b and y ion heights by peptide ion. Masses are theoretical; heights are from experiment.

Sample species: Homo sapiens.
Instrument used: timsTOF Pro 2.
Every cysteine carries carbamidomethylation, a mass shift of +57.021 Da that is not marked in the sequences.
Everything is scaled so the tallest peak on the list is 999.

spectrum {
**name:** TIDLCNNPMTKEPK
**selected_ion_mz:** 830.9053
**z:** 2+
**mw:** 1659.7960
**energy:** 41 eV
       m/z norm. int.      label
================================
   215.139        894         b2
   244.166        789         y2
   330.166        999         b3
   602.351        541         y5
   717.324        601         b6
   733.391        826         y6
   830.444        563         y7
   831.367        541         b7
   944.487        421         y8
  1058.530        390         y9
  1160.507        406        b10
  1218.561        443        y10
  1331.645        451        y11
  1417.645        270        b12
  1446.672        743        y12
}

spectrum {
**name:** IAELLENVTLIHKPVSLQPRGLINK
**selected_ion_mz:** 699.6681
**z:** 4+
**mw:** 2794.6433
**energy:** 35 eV
       m/z norm. int.      label
================================
   314.171        806         b3
   399.253        688       y7++
   427.255        932         b4
   540.339        386         b5
   661.401        999      y12++
   669.382        865         b6
   725.449        302      y13++
   793.978        655      y14++
   797.499        470         y7
   850.520        848      y15++
   907.062        688      y16++
   957.586        999      y17++
   983.541        965         b9
  1007.120        739      y18++
  1064.142        940      y19++
  1125.674        386        y10
  1128.663        655      y20++
  1185.205        302      y21++
}

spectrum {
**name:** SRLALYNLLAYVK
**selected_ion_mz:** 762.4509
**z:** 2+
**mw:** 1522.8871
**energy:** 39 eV
       m/z norm. int.      label
================================
   246.181        354         y2
   409.245        999         y3
   541.346        463         b5
   593.366        636         y5
   818.452        300         b7
   931.536        636         b8
  1115.657        227        b10
  1280.761        572        y11
}

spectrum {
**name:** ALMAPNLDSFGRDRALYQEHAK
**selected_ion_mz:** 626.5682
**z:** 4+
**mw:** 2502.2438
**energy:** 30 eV
       m/z norm. int.      label
================================
   316.169        860         b3
   355.209        544         y3
   598.302        444         b6
   693.865        644      y11++
   775.373        999         y6
   808.404        305      b15++
   839.426        710      y14++
   864.946        216      b16++
  1060.513        533        b10
}

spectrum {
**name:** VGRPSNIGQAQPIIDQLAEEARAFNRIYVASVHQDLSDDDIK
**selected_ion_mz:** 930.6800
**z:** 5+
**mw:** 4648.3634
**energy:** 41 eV
       m/z norm. int.      label
================================
   260.197        681         y2
   375.224        617         y3
   391.219        484       b8++
   455.249        999       b9++
   490.251        318         y4
   490.767        706      b10++
   554.797        312      b11++
   593.273        961      y10++
   603.323        776      b12++
   611.326        375         b6
   692.310        369         y6
   724.410        471         b7
   771.376        280      y14++
   781.432         57         b8
   805.394        522         y7
   909.449        318      y16++
   909.490        127         b9
   980.527        445        b10
  1048.479        477         y9
  1108.586        554        b11
  1153.574        547      y20++
  1205.639        617        b12
}

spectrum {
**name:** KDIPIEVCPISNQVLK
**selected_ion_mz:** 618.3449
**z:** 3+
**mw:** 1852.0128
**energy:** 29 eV
       m/z norm. int.      label
================================
   244.129        722         b2
   344.703        690       y6++
   348.700        445       b6++
   357.213        318         b3
   398.234        627       b7++
   449.771        590       y8++
   454.266        304         b4
   478.250        618       b8++
   487.324        322         y4
   529.787        309       y9++
   567.350        450         b5
   601.367        440         y5
   688.399        804         y6
   696.393        704         b6
   700.384        440      y12++
   748.911        440      y13++
   795.461        999         b7
   797.419        372      b14++
   801.483        250         y7
   898.536        672         y8
   955.492        495         b8
  1058.566        136         y9
}

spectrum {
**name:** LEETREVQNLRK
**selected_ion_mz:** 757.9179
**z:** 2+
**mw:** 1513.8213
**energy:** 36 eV
       m/z norm. int.      label
================================
   416.298        999         y3
   757.468        616         y6
   758.368        969         b6
   857.436        424         b7
   886.510        414         y7
   985.495         91         b8
  1099.538        323         b9
}

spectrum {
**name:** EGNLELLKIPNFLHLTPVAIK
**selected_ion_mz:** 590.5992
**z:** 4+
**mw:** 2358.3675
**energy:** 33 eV
       m/z norm. int.      label
================================
   260.197        404         y2
   264.181        748       y5++
   331.234        344         y3
   430.302        344         y4
   439.777        587       y8++
   527.355        247         y5
   543.241        196         b5
   569.853        344      y10++
   611.346        293      b11++
   626.874        442      y11++
   628.403        408         y6
   675.401        999      y12++
   731.943        259      y13++
   741.487        298         y7
   795.990        349      y14++
   852.532        374      y15++
   878.546        327         y8
   965.543        166      b17++
   991.630         42         y9
  1349.794        289        y12
}

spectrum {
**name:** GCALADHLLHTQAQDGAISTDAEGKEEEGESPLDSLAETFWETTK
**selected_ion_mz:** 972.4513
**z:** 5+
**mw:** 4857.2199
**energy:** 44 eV
       m/z norm. int.      label
================================
   473.218        400         b5
   478.251        521         y4
   595.293        400      b11++
   659.322        531      b12++
   664.330        101         y5
   694.841        309      b13++
   714.338        497      y12++
   758.870        883      b14++
   770.880        410      y13++
   811.398        391         y6
   816.383        661      b15++
   819.406        400      y14++
   844.894        478      b16++
   880.413        299      b17++
   912.446        241         y7
   936.955        425      b18++
   955.955        704      y17++
   980.471        430      b19++
  1020.476        314      y18++
  1030.995        488      b20++
  1041.489        999         y8
  1088.508        328      b21++
  1088.531         53        b10
  1112.526        294         y9
  1124.027        241      b22++
  1188.548        294      b23++
  1189.578        159        b11
  1213.566        400      y21++
  1225.610        333        y10
  1306.598        338      y23++
  1312.642        265        y11
  1345.627        367      b26++
  1427.669        420        y12
  1611.218        362      b31++
  1631.760        420        b15
}

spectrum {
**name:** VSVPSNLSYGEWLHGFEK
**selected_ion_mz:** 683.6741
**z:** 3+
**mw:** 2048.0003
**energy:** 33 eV
       m/z norm. int.      label
================================
   423.224        215         y3
   458.737        350       y7++
   480.245        360         y4
   617.304        375         y5
   697.388        217         b7
   730.388        175         y6
   733.359        340      y12++
   790.381        340      y13++
   833.897        377      y14++
   882.423        999      y15++
   916.468        187         y7
   931.957        190      y16++
   975.473        147      y17++
  1045.510        227         y8
  1102.532        132         y9
  1265.595        215        y10
  1352.627        237        y11
  1465.711        120        y12
  1579.754        137        y13
  1666.786         50        y14
}